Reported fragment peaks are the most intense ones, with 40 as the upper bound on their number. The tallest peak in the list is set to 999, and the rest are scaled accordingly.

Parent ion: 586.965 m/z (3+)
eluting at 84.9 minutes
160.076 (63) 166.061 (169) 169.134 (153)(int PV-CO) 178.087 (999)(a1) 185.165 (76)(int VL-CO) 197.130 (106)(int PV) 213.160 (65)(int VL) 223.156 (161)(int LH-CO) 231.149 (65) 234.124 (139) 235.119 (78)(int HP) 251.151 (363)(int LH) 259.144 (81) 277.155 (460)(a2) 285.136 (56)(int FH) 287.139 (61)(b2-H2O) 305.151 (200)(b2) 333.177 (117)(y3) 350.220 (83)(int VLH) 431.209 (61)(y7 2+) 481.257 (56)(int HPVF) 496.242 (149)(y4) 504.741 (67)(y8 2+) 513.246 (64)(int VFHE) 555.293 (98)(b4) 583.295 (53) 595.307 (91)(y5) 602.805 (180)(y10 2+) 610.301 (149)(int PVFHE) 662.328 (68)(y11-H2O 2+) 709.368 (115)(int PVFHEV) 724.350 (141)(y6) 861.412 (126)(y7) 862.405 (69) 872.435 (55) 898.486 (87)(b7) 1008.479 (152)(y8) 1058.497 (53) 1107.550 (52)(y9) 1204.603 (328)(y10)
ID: (+42.01)-YVLHPVFHEVYGEK (80%)

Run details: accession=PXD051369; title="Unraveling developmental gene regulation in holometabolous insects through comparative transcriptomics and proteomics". Organism of origin: Bombyx mori. Developmental time course of the silkworm Bombyx mori covering egg, larval, pupal and adult stages, profiled by paired proteomics and 3' RNA-seq from the same whole-animal samples. Five pooled replicates per timepoint were measured by label-free single-shot proteomics to characterise stage-specific protein dynamics and compare them with transcripts and with Drosophila melanogaster. Experimental condition: material: whole animal; time: pupa, day 3 post-pupation; stage: pupa. Peptides were produced with trypsin as the protease. MS instrument: Orbitrap Exploris 480 | fragmentation: HCD.